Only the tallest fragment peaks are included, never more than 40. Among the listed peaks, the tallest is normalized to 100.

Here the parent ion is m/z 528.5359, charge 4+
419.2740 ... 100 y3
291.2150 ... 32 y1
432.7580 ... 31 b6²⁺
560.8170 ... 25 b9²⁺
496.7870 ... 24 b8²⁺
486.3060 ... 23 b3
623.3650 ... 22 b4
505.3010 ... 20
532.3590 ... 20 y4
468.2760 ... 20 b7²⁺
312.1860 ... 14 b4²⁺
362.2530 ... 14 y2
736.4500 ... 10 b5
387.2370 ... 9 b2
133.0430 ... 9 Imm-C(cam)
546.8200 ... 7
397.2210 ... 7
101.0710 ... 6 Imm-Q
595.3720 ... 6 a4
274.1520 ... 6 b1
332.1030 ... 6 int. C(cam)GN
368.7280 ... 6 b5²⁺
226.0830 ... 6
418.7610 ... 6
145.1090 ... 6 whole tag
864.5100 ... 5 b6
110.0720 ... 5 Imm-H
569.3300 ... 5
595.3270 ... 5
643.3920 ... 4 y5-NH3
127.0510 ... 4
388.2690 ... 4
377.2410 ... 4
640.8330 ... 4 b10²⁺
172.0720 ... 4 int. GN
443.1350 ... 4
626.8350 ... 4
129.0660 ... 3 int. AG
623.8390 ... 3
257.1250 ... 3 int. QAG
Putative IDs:
#1 (itraq4)-EIVHIQAGQC(cam)GNQIGAK(itraq4) [0.50]
#2 (itraq4)-EIVHLQAGQC(cam)GNQIGAK(itraq4) [0.50]
Leucine and isoleucine cannot be told apart here.

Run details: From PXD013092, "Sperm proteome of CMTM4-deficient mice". The sample comes from Mus musculus. Recorded for this sample: material: sperm; itraq mix: Cmtm4 knockout and wild type. Digestion of the proteins employed trypsin. Instrument = Q Exactive.